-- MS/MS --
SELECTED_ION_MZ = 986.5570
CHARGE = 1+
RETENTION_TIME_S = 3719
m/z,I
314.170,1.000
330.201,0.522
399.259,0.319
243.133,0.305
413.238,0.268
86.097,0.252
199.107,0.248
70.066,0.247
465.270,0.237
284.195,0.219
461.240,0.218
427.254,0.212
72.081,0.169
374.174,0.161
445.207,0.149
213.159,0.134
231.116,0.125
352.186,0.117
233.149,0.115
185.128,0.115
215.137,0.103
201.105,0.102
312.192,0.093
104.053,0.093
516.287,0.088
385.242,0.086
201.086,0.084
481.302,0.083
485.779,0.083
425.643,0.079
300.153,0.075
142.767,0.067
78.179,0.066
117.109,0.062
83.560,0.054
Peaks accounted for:
y2 +TL	233.149
y3 +P	330.201
y4 +M	461.240
b2 +LE	243.133
b3 +A	314.170
b4 +L	427.254
y3-H2O	312.192
a2	215.137
a4	399.259
internal AL	185.128
internal PT	199.107
internal EA	201.086
internal LV	213.159
internal VM	231.116
internal ALV	284.195
internal EALV	413.238
P immonium	70.066
V immonium	72.081
L/I immonium	86.097
M immonium	104.053
Rank 1: LEALVMPTL - almost certain, 99%
PTMs: none; Molecular formula: C45H79N9O13S; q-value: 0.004; Organism: Homo sapiens; Observed mass: 985.550 Da

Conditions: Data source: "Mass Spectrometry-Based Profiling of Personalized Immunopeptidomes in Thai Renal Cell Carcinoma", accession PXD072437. Source species: Homo sapiens. No digest: the peptides were measured without adding a protease. The measurements were made on Q Exactive HF.